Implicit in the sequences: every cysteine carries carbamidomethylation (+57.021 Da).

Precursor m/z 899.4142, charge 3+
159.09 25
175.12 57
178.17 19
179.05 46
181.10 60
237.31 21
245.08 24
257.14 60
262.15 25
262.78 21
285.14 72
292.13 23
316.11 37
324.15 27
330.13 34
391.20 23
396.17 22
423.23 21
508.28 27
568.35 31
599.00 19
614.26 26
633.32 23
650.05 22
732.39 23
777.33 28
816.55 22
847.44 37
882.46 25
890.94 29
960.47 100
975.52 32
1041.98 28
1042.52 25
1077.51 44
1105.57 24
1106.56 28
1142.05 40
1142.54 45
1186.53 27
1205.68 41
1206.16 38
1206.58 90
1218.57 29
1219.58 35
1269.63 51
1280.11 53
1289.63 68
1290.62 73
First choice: HFEEAYPNCTVLEARPCYNVAR
Confidence: high
Matched intensity: 41% | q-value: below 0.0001 | Protein match: Mechanosensitive cation channel TMEM63B (TMEM63B, Q5T3F8) | Protein positions: 259-280 | Taxon: Homo sapiens | Precursor neutral mass: 2695.221 Da | Order taken from the database: P7-E13, A14-A21
Peak annotations:
ion	m/z
y1	175.12
y9	1106.56
y16++	960.47
y17++	1041.98
y18++	1077.51
y19++	1142.05
y20++	1206.58
y21++	1280.11
b2	285.14
b5	614.26
b6	777.33
y10-NH3	1218.57
b3-H2O	396.17
a2	257.14
EEA internal	330.13
y10-NH3 isotope	1219.58

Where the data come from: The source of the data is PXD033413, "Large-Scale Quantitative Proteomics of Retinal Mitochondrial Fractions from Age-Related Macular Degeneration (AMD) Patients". Material from Homo sapiens was analysed. Recorded for this sample: material: retinal pigment epithelium, organelle-enriched fraction; clinical group: early AMD (Minnesota Grading System stage 2). The protease used was trypsin. Acquisition was done on Orbitrap Fusion Lumos.